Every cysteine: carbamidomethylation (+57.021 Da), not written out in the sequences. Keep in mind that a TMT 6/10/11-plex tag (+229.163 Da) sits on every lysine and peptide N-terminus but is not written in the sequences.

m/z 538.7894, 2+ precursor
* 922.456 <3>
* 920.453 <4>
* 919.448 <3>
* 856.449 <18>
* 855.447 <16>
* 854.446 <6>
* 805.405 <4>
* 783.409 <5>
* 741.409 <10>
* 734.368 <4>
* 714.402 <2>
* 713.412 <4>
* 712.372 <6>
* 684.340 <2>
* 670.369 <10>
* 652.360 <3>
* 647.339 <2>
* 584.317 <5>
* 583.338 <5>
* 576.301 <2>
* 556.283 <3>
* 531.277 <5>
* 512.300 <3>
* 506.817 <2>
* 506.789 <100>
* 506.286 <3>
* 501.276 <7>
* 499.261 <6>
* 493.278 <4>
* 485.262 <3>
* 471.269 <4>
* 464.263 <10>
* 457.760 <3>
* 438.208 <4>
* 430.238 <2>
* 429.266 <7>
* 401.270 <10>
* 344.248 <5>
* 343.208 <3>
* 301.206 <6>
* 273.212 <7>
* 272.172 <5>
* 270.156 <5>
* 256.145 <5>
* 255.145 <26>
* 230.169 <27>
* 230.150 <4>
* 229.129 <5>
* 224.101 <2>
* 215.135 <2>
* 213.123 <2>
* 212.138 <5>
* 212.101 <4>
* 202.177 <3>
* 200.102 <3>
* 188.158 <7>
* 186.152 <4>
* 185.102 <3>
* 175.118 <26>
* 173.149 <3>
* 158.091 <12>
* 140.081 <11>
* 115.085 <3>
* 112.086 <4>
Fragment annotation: [(112.09, "imm R-NH3"), (158.09, "y1-NH3"), (175.12, "y1"), (230.17, "intact tag"), (255.15, "y2-NH3"), (272.17, "y2"), (273.21, "a1"), (301.21, "b1"), (343.21, "y3"), (401.27, "a2"), (429.27, "b2"), (430.24, "y4"), (501.28, "y5"), (506.79, "parent-CH4SO++"), (512.30, "b3-CH4SO"), (576.30, "b3"), (583.34, "b4-CH4SO"), (584.32, "y6-CH4SO"), (647.34, "b4"), (670.37, "b5-CH4SO"), (712.37, "y7-CH4SO"), (734.37, "b5"), (741.41, "b6-CH4SO"), (805.41, "b6")]
Matches:
1) AQM(ox)ASAPR (0.99)
Modified residues: oxidation on M3
Mass error: -0.4 ppm
Share of listed intensity explained: 61%
Bond coverage: 7 of 7
Observed mass: 1075.564 Da
Peptide ends: one end was not made by the enzyme

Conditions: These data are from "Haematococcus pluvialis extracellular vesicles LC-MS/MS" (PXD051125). Recorded for this sample: organism: Haematococcus pluvialis; material: extracellular vesicles from culture medium; treatment: high light (350 µmol/m2/s) and sodium acetate (45 mM) stress; extract: exosome protein extraction kit, tryptic peptides; method: TMT labelling, HPLC fractionation, LC-MS/MS. The proteins were cleaved with trypsin.